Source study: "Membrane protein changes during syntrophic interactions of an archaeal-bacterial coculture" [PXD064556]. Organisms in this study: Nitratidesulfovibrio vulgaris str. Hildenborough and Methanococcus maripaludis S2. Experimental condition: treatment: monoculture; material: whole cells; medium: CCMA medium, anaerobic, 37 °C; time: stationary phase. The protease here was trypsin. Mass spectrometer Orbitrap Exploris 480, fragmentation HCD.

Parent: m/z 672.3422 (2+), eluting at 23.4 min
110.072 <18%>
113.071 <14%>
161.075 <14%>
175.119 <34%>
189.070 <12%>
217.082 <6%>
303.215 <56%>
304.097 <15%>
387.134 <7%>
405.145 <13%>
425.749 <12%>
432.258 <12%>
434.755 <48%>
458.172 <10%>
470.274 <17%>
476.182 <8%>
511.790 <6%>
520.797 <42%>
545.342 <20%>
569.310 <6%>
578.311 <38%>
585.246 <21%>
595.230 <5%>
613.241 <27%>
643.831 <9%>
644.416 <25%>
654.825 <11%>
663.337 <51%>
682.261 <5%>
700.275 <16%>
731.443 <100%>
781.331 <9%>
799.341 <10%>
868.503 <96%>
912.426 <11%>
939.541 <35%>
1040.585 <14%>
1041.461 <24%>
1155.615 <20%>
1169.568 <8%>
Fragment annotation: immonium H = 110.072; a2 = 161.075; y1 = 175.119; b2 = 189.070; int. DT = 217.082; y2 = 303.215; b3 = 304.097; b4-H2O = 387.134; b4 = 405.145; y7-H2O 2+ = 425.749; y3 = 432.258; y7 2+ = 434.755; b5-H2O = 458.172; y8 2+ = 470.274; b5 = 476.182; y9-H2O 2+ = 511.790; y9 2+ = 520.797; y4 = 545.342; y10-H2O 2+ = 569.310; y10 2+ = 578.311; a6 = 585.246; b6-H2O = 595.230; b6 = 613.241; y11 2+ = 643.831; y5 = 644.416; parent-H2O 2+ = 663.337; b7-H2O = 682.261; b7 = 700.275; y6 = 731.443; b8-H2O = 781.331; b8 = 799.341; y7 = 868.503; b9 = 912.426; y8 = 939.541; y9 = 1040.585; b10 = 1041.461; y10 = 1155.615; b11 = 1169.568
Best candidate: GMDTAHSVLEKR
Certainty: 99%
Monoisotopic mass: 1342.6663 Da
Error: +2.6 ppm
Intensity explained: 97%
Source protein: Methyl-coenzyme M reductase subunit alpha (mcrA, Q6LWZ5)
Location: 112-123
Taxon: Methanococcus maripaludis
Precursor neutral mass: 1342.670 Da
Termini: one end was not made by the enzyme